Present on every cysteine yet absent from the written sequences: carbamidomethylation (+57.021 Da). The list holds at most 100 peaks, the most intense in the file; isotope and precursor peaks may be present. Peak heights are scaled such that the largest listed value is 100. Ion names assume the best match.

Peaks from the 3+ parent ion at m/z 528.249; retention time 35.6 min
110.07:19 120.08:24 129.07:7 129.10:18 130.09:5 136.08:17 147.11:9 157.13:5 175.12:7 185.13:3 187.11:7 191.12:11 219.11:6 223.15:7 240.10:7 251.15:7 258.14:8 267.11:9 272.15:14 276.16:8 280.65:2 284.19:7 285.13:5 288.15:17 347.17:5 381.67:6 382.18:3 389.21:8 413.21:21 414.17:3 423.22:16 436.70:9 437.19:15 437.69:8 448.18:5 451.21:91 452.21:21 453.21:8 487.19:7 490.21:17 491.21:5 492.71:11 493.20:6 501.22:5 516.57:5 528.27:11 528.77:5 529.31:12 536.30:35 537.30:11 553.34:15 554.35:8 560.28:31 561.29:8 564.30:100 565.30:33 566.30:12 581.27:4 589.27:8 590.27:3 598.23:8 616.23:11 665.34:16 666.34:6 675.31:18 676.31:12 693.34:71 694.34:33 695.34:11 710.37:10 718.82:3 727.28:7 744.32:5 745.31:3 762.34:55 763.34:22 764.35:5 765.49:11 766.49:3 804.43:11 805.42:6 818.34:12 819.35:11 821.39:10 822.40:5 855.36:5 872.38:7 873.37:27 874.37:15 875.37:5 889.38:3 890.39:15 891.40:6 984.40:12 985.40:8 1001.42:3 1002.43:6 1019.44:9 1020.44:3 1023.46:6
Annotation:
imm(H)	110.07
imm(F)	120.08
y1-H2O	129.10
y1-NH3	130.09
imm(Y)	136.08
y1	147.11
y2-H2O	258.14
int. HE	267.11
y2	276.16
y4++	280.65
int. FH	285.13
b2	288.15
b5++	347.17
y6++	381.67
y3	413.21
int. FHE	414.17
a3	423.22
y7-H2O++	436.70
y7-NH3++	437.19
y7-NH3++ isotope	437.69
b3	451.21
b3 isotope	452.21
b3 2nd isotope	453.21
int. SDFH	487.19
y8-H2O++	501.22
a4	536.30
a4 isotope	537.30
y4	560.28
y4 isotope	561.29
b4	564.30
b4 isotope	565.30
a5	665.34
a5 isotope	666.34
y5	675.31
y5 isotope	676.31
b5	693.34
b5 isotope	694.34
b5 2nd isotope	695.34
b11++	718.82
y6-H2O	744.32
y6-NH3	745.31
y6	762.34
y6 isotope	763.34
y6 2nd isotope	764.35
b6	821.39
b6 isotope	822.40
y7-H2O	872.38
y7-NH3	873.37
y7-NH3 isotope	874.37
y7-NH3 2nd isotope	875.37
y7	890.39
y7 isotope	891.40
y8-H2O	1001.42
y8	1019.44
y8 isotope	1020.44
b8	1023.46
Interpretation: RMYLEQSDFHEK - confident, 99%
Molecular formula: C69H103N19O22S
Calculated mass: 1581.7246 Da
Explained intensity: 73%
Taxon: Homo sapiens
Stretches of unproven order: R1-M2

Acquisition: The biological source of the sample is Homo sapiens. Fragmentation by HCD.